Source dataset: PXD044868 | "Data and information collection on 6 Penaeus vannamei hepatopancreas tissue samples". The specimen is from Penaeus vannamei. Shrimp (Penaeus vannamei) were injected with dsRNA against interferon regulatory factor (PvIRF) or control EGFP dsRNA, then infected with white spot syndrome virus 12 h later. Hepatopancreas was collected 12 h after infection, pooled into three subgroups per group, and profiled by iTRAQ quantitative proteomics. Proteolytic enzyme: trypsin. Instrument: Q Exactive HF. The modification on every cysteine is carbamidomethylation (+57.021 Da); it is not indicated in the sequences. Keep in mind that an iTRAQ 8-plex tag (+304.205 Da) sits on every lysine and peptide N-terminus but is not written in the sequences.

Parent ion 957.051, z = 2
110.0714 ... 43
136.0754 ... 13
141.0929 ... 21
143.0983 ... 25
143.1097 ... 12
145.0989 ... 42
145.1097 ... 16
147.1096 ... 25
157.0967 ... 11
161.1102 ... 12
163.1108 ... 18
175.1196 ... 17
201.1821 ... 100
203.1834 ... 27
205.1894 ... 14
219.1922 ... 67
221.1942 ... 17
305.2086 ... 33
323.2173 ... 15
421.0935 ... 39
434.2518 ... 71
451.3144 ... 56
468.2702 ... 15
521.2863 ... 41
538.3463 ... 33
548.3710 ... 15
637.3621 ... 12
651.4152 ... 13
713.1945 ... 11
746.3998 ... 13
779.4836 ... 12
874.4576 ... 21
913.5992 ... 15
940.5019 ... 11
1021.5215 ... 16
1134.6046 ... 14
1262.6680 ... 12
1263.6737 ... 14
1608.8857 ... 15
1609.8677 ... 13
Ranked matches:
#1 ESPQQFIQISK [very strong, 99%]
Chemical formula: C72[13C]14H141N21[15N]2O25
Monoisotopic mass: 1912.0879 Da
Share of listed intensity explained: 34%
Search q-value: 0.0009
From protein: Dedicator of cytokinesis protein 1 (C7M84_011360, A0A3R7QKJ2)
Observed mass: 1912.087 Da
Residues whose order the peaks leave open: P3-Q4
Ion assignments:
b1 434.25
y1 451.31
b2 521.29
y2 538.35
cleaved tag 305.21
b5 874.46
b6 1021.52
b8 M+1 1263.67
b7 1134.60
b4 746.40
b8 1262.67
y4 779.48